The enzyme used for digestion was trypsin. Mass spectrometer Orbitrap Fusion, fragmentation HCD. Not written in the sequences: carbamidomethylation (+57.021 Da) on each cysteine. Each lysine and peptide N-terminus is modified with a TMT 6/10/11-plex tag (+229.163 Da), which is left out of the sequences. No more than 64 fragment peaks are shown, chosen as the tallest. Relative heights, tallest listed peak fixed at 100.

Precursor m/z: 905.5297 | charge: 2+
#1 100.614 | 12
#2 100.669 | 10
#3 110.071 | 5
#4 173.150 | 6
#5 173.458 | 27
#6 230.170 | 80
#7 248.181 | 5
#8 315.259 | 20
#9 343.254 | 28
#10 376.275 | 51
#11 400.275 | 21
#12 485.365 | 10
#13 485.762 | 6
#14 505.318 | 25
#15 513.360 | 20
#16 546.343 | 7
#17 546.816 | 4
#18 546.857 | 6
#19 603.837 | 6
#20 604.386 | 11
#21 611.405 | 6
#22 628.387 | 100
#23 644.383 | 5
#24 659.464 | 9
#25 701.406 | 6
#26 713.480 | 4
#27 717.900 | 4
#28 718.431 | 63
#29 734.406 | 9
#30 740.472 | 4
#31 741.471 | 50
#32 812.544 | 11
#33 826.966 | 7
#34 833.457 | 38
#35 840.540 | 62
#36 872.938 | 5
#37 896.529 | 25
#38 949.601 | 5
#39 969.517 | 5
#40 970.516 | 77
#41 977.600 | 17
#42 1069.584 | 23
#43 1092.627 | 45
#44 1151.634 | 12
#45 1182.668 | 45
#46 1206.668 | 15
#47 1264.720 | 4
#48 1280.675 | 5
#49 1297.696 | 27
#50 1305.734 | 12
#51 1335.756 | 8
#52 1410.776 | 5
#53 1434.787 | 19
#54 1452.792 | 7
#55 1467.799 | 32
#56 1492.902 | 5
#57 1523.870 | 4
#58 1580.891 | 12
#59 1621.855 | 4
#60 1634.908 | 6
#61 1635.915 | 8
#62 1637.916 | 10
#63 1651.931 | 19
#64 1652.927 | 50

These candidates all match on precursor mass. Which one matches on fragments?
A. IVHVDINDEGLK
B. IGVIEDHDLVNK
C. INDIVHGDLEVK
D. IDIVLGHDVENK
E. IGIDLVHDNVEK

E, which is IGIDLVHDNVEK.

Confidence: almost certain, 99%
Fragment assignments:
628.39,b4
230.17,whole tag
970.52,y6
718.43,y4
840.54,b6
376.28,y1
741.47,b5
1092.63,b8
1182.67,y8
833.46,y5
1467.80,y11
343.25,b1
1297.70,y9
505.32,y2
896.53,p-H2O++
1069.58,y7
400.28,b2
315.26,a1
513.36,b3
1434.79,b11
977.60,b7
1206.67,b9
1305.73,b10
604.39,y3
812.54,a6
485.37,a3
734.41,y11++
603.84,b9++
485.76,y6++
701.41,y4-NH3
949.60,a7
1280.68,y9-NH3
1410.78,y10
110.07,immonium H
713.48,a5
546.82,b8++
717.90,b11++